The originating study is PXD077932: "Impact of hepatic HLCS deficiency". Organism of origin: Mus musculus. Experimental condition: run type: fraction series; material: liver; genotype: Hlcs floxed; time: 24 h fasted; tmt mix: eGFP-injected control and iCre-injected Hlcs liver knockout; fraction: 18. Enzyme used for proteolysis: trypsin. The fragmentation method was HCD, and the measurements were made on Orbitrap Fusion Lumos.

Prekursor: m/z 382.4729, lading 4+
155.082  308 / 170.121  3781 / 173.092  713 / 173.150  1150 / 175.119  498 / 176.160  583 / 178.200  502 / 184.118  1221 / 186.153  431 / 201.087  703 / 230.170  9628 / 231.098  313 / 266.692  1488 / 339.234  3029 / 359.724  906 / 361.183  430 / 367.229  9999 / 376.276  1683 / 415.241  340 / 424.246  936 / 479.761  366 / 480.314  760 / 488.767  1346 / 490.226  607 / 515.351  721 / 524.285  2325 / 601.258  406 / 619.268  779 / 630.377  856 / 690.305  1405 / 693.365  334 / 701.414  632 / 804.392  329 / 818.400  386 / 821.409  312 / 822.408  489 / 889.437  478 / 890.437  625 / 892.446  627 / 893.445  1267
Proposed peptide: (tmt)-HIAEEADRK(tmt) 0.99
Modified residues: a TMT 6/10/11-plex tag on the N-terminus and a TMT 6/10/11-plex tag on K9; Elemental formula: C60[13C]8H113N17[15N]2O20; Calculated monoisotopic mass: 1525.8618 Da; Bond coverage: 7 of 8; Order not fixed by the main ion series: A6-D7
Marked peaks: 367.229: b1; 230.170: whole tag; 339.234: a1; 524.285: y7^2; 376.276: y1; 266.692: y2^2; 488.767: y6^2; 184.118: b1^2; 424.246: y5^2; 359.724: y4^2; 630.377: y3-17; 480.314: b2; 515.351: y2-17; 173.092: int(AE-28); 201.087: int(AE); 701.414: y4-17; 479.761: y6-18^2; 415.241: y5-18^2